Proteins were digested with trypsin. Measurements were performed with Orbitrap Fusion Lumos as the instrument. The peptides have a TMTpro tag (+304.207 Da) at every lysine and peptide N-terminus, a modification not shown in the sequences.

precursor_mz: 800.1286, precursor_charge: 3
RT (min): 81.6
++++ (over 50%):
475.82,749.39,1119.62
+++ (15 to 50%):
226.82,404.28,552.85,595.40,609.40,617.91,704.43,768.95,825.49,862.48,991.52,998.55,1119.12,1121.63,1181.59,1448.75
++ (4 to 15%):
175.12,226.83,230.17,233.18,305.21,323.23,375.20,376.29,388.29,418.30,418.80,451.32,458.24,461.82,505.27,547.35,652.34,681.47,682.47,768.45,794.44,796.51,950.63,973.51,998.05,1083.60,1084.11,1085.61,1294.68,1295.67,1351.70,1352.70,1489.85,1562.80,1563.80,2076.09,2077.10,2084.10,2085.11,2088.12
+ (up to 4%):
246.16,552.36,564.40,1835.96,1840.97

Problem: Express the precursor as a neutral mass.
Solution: (m/z − 1.00728) × 3 = 2397.364 Da.

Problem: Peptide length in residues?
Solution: Number of residues: 16.

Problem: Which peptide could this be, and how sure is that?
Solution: VKNPGLW[Trp->Kynurenin]ELPFGTTAR (highly likely)

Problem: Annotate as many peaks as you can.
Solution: 175.12 -> y1 | 246.16 -> y2 | 305.21 -> whole tag | 375.20 -> y7++ | 376.29 -> a1 | 404.28 -> b1 | 418.80 -> b2++ | 458.24 -> internal PGLW[Trp->Kynurenin] | 475.82 -> b3++ | 505.27 -> y5 | 547.35 -> internal KN | 552.85 -> b5++ | 609.40 -> b6++ | 652.34 -> y6 | 704.43 -> b7++ | 749.39 -> y7 | 768.95 -> b8++ | 825.49 -> b9++ | 862.48 -> y8 | 950.63 -> b3 | 973.51 -> y9-H2O | 991.52 -> y9 | 998.05 -> y15++ | 998.55 -> y15++ 13C | 1181.59 -> y10 | 1294.68 -> y11 | 1295.67 -> y11 13C | 1351.70 -> y12 | 1352.70 -> y12 13C | 1448.75 -> y13 | 1562.80 -> y14 | 1563.80 -> y14 13C

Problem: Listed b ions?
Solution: b1, b2, b3, b5, b6, b7, b8 and b9.